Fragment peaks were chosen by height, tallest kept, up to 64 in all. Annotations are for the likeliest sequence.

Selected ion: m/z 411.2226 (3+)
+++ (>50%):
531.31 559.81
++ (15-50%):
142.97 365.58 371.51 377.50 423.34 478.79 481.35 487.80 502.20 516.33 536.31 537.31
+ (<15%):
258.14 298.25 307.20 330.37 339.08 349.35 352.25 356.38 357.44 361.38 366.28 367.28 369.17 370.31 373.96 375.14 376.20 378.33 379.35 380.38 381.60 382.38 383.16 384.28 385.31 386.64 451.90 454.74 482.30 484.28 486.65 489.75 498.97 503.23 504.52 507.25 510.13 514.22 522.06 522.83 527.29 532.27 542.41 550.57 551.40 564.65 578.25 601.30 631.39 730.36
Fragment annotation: y3 = 373.96, y5 = 631.39, y7 2+ = 423.34, y8 2+ = 487.80, y9 2+ = 531.31, b5 = 601.30, a1 = 142.97, b6 2+ or y6 2+ = 365.58, y4 or b4 = 502.20, y3 M+1 = 375.14
Proposed peptide: (cam)-LSEDVEQVKK 50% or LSE(cam)DVEQVKK 15%
These differ only in where the modification sits.

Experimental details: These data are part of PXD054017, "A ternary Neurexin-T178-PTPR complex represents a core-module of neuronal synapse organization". Species in the dataset: Mus musculus and Rattus norvegicus. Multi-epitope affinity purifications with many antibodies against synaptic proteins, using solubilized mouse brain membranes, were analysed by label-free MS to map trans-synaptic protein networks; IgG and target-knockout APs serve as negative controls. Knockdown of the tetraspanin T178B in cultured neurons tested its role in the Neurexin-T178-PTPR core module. Sample conditions: material: brain membrane fraction; treatment: affinity purification with anti-GBRA1; method: Orbitrap Elite, CID top10. Protein cleavage by trypsin. Low-resolution MS/MS; allow 0.5 m/z on fragment masses.